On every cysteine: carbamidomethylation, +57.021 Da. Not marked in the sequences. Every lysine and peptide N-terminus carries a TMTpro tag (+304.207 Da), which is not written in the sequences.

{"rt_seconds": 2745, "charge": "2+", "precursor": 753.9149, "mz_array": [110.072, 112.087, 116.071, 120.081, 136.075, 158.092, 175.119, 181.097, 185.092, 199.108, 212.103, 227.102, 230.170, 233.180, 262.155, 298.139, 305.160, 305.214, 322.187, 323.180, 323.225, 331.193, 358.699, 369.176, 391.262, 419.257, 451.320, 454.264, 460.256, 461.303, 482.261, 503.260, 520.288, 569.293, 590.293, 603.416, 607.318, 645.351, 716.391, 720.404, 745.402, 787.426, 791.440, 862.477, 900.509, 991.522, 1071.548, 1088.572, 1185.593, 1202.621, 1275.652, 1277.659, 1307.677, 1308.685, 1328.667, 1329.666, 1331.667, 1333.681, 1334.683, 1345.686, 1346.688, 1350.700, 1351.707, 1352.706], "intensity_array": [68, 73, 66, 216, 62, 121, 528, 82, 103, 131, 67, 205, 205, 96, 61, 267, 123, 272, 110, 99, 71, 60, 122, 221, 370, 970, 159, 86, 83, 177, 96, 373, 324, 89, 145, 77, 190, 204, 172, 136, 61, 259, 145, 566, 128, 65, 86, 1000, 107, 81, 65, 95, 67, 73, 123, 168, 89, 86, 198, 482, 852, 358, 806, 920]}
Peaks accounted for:
175.119,y1 +R
322.187,y2 +F
520.288,y4 +PT
607.318,y5 +S
720.404,y6 +L
791.440,y7 +A
862.477,y8 +A
991.522,y9 +E
1088.572,y10 +P
419.257,b1 +N
645.351,b3 +PE
716.391,b4 +A
787.426,b5 +A
900.509,b6 +L
158.092,y1-NH3
305.160,y2-NH3
503.260,y4-NH3
590.293,y5-NH3
1071.548,y10-NH3
391.262,a1
745.402,precursor-NH3²⁺
181.097,PT-H2O internal
185.092,SP internal
199.108,PT internal
227.102,PE internal
298.139,PEA internal
369.176,PEAA internal
482.261,PEAAL internal
569.293,PEAALS internal
112.087,Imm-R-NH3
120.081,Imm-F
305.214,whole tag
Putative peptide: NPEAALSPTFR (0.99)
Modified residues: only the fixed ones
Calculated monoisotopic mass: 1505.8163 Da
Cleavages seen: 9 of 10
Protein: N(6)-adenosine-methyltransferase catalytic subunit METTL3 (METTL3, Q86U44)
Location: 37-47
Taxon: Homo sapiens

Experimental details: The sample comes from Homo sapiens. The sample: strain: HEK293; material: cells; fraction: 8. enzyme=trypsin. The instrument was Q Exactive, and the fragmentation method was HCD.